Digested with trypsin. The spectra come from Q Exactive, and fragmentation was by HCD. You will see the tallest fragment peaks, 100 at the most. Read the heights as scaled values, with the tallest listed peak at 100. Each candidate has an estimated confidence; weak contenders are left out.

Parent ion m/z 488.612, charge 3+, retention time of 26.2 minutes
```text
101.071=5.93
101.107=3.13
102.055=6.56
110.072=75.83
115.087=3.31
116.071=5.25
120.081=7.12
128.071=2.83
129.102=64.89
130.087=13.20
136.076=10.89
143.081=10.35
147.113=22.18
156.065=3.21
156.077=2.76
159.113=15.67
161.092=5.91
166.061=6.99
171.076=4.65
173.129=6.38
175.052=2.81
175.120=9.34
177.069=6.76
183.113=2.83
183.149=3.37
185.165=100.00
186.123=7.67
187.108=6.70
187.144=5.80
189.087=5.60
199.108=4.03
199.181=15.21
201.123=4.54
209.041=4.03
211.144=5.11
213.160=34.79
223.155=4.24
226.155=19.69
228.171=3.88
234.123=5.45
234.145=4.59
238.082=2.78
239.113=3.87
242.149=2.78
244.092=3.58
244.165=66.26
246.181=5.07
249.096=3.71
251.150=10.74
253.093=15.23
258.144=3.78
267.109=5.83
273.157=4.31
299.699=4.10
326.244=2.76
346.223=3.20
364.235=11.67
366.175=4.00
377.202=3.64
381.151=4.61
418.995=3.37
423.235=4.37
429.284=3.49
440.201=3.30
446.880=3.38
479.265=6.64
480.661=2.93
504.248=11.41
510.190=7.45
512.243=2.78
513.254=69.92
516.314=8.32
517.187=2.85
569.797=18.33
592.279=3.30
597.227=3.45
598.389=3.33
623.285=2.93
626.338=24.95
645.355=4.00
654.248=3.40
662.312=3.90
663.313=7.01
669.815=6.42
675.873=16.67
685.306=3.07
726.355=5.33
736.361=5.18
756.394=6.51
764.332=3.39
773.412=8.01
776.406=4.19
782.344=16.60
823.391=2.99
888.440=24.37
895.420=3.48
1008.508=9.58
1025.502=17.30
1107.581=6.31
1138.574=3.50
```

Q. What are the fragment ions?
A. y1 = 147.113, y2 = 244.165, y4 = 429.284, y5 = 516.314, y6 = 645.355, y7 = 773.412, y8 = 888.440, y9 = 1025.502, y9++ = 513.254, y10 = 1138.574, y10++ = 569.797, y11++ = 626.338, y12++ = 675.873, b2 = 213.160, b3 = 326.244, y1-H2O = 129.102, y1-NH3 = 130.087, y2-H2O = 226.155, y7-NH3 = 756.394, y9-H2O++ = 504.248, a2 = 185.165, int(GK) = 186.123, int(IH-CO) = 223.155, int(DQ) = 244.092, int(IH) = 251.150, int(HD) = 253.093, int(SGK) = 273.157, int(LIH) = 364.235, int(IHD) = 366.175, int(HDQ) = 381.151, Imm-Q = 101.071, Imm-K = 101.107, Imm-E = 102.055, Imm-H = 110.072

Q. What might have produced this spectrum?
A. IVLIHDQESGKPK [0.99]

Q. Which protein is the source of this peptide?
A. U1 small nuclear ribonucleoprotein 70 kDa (snRNP-U1-70K, P17133), residues 131 to 143.